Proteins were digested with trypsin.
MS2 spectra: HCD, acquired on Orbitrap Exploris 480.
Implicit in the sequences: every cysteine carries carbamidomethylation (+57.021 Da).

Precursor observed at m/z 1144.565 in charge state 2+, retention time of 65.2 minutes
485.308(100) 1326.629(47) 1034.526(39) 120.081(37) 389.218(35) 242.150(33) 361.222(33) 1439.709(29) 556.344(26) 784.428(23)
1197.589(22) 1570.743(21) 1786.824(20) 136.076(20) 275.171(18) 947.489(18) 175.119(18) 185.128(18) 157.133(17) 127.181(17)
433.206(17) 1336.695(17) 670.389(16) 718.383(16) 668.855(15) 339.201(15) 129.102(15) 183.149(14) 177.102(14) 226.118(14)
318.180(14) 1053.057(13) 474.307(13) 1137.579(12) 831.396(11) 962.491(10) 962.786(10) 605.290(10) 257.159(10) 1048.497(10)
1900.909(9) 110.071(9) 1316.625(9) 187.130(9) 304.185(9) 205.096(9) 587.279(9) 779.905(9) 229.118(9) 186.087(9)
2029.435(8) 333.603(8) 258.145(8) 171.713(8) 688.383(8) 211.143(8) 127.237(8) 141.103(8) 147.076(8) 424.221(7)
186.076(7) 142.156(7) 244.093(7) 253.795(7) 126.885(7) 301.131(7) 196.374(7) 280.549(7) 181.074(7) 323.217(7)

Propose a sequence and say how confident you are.
1. AIGFIDTMIEYSYNNAPIQK: 0.99

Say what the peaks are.
y2 275.171
y4 485.308
y5 556.344
y6 670.389
y7 784.428
y8 947.489
y9 1034.526
y10 1197.589
y11 1326.629
y12 1439.709
y13 1570.743
y15 1786.824
b2 185.128
b3 242.150
b4 389.218
b7 718.383
b9 962.491
y1-H2O 129.102
y2-H2O 257.159
y2-NH3 258.145
b8-H2O 831.396
a2 157.133
a4 361.222
internal GF-CO 177.102
internal PI-CO 183.149
internal NA 186.087
internal GF 205.096
internal PI 211.143
internal ID 229.118
internal IGF 318.180
internal PIQ 339.201
internal GFID 433.206
imm F 120.081
imm Y 136.076

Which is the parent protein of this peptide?
Enoyl-[acyl-carrier-protein] reductase [NADH], chloroplastic (P80030, Brassica napus), residues 316 to 335 (shared; other genes: 7).